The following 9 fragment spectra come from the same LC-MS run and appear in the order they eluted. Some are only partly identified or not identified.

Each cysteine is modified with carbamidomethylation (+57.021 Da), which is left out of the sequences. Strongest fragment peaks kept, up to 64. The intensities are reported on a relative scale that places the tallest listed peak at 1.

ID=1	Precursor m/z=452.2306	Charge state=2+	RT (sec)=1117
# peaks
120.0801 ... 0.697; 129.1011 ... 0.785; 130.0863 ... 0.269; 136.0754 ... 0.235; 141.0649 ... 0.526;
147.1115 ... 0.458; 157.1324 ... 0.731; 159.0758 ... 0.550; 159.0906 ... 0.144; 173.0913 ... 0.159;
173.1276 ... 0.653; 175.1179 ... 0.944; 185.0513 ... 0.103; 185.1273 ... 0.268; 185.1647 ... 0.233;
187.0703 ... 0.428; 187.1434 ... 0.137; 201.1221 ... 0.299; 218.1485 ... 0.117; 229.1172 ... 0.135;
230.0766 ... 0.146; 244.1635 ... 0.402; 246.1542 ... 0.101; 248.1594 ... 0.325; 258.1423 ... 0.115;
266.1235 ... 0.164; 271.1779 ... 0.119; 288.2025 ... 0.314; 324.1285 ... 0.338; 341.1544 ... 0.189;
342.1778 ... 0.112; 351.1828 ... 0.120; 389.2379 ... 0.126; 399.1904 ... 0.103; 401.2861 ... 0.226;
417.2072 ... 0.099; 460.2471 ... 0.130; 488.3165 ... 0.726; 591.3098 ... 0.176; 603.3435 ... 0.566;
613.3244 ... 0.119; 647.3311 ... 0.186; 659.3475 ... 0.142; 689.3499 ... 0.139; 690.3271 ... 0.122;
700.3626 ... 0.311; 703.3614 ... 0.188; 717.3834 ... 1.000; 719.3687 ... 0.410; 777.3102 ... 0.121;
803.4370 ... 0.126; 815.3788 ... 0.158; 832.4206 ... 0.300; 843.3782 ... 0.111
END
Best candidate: ADNDSLLR
Confidence in the match: confident, 99%
PTMs: none | Molecular formula: C36H62N12O15 | Precursor mass error: +1.0 ppm | Explained intensity: 35% | Bond coverage: 7 of 7
Assignments:
175.1179  y1
288.2025  y2
401.2861  y3
488.3165  y4
603.3435  y5
717.3834  y6
832.4206  y7
187.0703  b2
271.1779  y2-NH3
700.3626  y6-NH3
815.3788  y7-NH3
159.0758  a2

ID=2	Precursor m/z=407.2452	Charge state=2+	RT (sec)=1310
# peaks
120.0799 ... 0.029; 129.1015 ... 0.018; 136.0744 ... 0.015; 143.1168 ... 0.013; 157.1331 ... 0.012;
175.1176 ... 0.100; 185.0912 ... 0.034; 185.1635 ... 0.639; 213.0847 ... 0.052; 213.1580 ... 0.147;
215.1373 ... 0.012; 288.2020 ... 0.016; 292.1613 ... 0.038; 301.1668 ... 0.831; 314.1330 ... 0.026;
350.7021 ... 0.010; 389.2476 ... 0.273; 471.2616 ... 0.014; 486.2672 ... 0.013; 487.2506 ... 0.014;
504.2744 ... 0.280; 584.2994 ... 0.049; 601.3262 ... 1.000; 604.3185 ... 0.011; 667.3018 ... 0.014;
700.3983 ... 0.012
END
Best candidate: LVPDTLR
Confidence in the match: fairly confident, 95%
PTMs: none | Molecular formula: C36H64N10O11 | Precursor mass error: +0.3 ppm | Explained intensity: 97% | Bond coverage: 6 of 6
Assignments:
175.1176  y1
288.2020  y2
389.2476  y3
504.2744  y4
601.3262  y5
301.1668  y5^2
700.3983  y6
350.7021  y6^2
213.1580  b2
486.2672  y4-H2O
487.2506  y4-NH3
584.2994  y5-NH3
292.1613  y5-H2O^2
185.1635  a2
185.0912  PD-CO internal
213.0847  PD internal
215.1373  TL internal
314.1330  PDT internal

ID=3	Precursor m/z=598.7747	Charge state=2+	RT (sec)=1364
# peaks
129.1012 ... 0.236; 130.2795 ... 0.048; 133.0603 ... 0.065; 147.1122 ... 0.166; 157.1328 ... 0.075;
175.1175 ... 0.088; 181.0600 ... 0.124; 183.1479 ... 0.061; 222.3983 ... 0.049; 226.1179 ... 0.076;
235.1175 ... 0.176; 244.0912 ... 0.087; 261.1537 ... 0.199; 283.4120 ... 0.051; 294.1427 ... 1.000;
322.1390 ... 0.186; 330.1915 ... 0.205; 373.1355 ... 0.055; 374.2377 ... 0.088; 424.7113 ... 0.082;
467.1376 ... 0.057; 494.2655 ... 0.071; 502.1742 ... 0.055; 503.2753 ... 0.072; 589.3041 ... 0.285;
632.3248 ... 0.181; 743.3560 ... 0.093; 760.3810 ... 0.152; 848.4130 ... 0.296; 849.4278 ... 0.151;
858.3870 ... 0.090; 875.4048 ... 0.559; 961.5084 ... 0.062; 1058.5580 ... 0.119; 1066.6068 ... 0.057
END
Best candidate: unknown

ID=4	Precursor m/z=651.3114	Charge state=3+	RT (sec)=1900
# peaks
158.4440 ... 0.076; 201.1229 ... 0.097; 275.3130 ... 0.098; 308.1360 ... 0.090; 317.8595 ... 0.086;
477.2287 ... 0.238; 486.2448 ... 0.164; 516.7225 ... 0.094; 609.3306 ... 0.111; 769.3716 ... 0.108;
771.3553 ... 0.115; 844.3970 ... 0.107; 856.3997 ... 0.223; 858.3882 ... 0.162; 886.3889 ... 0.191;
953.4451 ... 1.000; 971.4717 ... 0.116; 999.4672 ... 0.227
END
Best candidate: ISVM(ox)GHGMGIPSCSIYAR
Confidence in the match: tentative, 55%
Other candidates: ISVMGHGM(ox)GIPSCSIYAR (doubtful, 35%)
The fragments leave the site open.
Assignments for the leading candidate:
609.3306  y5
769.3716  y6
856.3997  y7
953.4451  y8
477.2287  y8^2
201.1229  b2
886.3889  b9
999.4672  b10
486.2448  b5-H2O
858.3882  a9
971.4717  a10

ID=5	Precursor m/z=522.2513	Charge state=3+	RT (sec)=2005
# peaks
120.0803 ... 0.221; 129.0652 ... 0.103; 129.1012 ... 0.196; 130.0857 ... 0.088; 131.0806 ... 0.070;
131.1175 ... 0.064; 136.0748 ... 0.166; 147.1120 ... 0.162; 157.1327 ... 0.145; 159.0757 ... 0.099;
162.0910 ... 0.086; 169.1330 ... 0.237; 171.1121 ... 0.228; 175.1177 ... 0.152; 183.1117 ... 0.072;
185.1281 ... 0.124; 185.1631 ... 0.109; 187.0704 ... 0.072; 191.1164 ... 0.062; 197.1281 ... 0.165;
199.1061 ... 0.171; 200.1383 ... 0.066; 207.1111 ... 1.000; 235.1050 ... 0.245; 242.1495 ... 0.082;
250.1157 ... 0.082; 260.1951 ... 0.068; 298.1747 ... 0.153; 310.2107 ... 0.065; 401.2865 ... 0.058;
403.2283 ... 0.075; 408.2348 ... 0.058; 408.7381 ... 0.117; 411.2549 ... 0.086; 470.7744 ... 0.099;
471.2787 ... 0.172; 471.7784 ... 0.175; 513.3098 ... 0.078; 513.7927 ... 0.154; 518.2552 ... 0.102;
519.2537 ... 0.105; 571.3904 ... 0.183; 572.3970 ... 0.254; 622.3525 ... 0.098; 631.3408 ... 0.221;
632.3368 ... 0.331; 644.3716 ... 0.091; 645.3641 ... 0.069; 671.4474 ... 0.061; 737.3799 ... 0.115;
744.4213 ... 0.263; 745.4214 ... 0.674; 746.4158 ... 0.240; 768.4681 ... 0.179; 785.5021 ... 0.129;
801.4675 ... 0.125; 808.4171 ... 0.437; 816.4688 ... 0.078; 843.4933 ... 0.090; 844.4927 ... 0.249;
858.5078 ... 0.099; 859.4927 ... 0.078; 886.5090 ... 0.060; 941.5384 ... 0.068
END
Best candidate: unassigned

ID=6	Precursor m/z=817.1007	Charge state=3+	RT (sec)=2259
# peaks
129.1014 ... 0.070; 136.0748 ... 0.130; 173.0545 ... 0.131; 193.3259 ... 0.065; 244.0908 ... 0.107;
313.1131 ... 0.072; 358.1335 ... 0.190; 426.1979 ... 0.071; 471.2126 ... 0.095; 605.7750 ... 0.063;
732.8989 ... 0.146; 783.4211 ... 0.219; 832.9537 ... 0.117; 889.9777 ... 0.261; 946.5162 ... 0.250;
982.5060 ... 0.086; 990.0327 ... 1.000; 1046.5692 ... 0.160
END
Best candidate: no confident match

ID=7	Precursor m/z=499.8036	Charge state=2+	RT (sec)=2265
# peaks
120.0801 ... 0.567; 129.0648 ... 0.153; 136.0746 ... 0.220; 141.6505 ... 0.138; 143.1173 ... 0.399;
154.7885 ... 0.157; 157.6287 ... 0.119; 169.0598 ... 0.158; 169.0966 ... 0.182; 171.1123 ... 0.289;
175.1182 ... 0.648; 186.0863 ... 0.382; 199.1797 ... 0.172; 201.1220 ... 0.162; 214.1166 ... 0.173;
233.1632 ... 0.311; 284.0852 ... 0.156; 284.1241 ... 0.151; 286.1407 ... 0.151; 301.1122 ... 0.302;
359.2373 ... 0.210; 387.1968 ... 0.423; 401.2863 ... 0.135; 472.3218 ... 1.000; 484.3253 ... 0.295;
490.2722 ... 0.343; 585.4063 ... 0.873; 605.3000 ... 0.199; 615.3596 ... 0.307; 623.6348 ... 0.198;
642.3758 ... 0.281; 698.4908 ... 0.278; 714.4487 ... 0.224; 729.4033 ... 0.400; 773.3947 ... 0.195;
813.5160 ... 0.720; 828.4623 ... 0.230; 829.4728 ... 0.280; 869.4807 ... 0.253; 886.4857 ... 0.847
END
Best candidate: GQDILLLAR
Confidence in the match: fairly confident, 95%
PTMs: none | Molecular formula: C44H79N13O13 | Precursor mass error: +0.6 ppm | Explained intensity: 37% | Bond coverage: 6 of 8
Assignments:
175.1182  y1
359.2373  y3
472.3218  y4
585.4063  y5
698.4908  y6
813.5160  y7
186.0863  b2
301.1122  b3
169.0598  b2-NH3
284.0852  b3-NH3

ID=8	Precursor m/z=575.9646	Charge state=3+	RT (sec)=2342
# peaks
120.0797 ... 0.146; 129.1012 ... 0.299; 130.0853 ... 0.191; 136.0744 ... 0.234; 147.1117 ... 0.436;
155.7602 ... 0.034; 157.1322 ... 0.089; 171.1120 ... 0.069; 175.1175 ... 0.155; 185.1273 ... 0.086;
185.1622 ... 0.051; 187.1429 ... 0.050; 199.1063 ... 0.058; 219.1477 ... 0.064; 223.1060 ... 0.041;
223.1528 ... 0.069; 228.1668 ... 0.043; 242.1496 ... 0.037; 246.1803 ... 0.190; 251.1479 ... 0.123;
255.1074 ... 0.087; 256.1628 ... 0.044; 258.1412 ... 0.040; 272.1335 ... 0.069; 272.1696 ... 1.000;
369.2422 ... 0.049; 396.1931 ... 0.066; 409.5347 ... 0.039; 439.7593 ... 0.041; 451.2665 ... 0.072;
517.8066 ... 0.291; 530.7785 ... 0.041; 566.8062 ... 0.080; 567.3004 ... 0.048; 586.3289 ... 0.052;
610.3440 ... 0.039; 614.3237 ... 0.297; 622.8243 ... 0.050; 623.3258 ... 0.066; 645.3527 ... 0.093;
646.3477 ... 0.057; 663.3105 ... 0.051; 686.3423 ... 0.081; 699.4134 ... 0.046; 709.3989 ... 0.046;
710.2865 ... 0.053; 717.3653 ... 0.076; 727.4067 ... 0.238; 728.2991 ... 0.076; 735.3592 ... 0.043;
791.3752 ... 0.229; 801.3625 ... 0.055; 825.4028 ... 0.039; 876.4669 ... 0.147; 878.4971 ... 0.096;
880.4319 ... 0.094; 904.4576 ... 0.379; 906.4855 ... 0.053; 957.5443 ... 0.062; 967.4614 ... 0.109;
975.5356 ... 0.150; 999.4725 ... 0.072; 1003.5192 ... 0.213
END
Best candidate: HISLYLPTDGEIDPR
Confidence in the match: tentative, 45%
Other candidates: HLSLYLPTDGEIDPR (tentative, 45%)
I/L variants: identical fragment masses.
Assignments for the leading candidate:
175.1175  y1
272.1696  y2
686.3423  y6
801.3625  y7
999.4725  y9
251.1479  b2
451.2665  b4
614.3237  b5
727.4067  b6
709.3989  b6-H2O
223.1528  a2
586.3289  a5
699.4134  a6
136.0744  imm(Y)

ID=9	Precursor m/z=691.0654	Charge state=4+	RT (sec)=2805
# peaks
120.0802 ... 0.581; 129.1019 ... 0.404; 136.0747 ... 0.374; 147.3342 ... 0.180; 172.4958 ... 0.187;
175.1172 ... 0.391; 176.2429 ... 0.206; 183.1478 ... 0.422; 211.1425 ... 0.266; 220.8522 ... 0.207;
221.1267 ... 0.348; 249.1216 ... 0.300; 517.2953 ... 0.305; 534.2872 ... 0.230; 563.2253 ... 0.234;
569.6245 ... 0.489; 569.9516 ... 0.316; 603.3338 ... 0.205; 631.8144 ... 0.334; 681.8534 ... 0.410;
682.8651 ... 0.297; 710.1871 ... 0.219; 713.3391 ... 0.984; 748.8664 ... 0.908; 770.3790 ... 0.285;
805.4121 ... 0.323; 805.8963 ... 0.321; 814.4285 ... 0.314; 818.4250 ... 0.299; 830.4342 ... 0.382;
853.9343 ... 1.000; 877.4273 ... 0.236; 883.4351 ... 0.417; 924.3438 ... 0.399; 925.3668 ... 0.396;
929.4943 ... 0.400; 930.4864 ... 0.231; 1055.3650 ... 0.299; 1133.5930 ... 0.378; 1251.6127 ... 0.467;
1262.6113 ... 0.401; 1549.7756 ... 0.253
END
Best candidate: M(ox)VDFGGWDMPLAYGSQLEEHHAVR
Confidence in the match: tentative, 55%
Other candidates: MVDFGGWDM(ox)PLAYGSQLEEHHAVR (doubtful, 35%)
The fragments leave the site open.
Assignments for the leading candidate:
175.1172  y1
877.4273  y7
1262.6113  y11
631.8144  y11^2
713.3391  y12^2
748.8664  y13^2
805.4121  y14^2
853.9343  y15^2
569.6245  y15^3
924.3438  b8
183.1478  PL-CO internal
211.1425  PL internal
120.0802  imm(F)
136.0747  imm(Y)

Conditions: Protein cleavage by trypsin. For these measurements the instrument was Orbitrap Exploris 480 and fragmentation was done by HCD.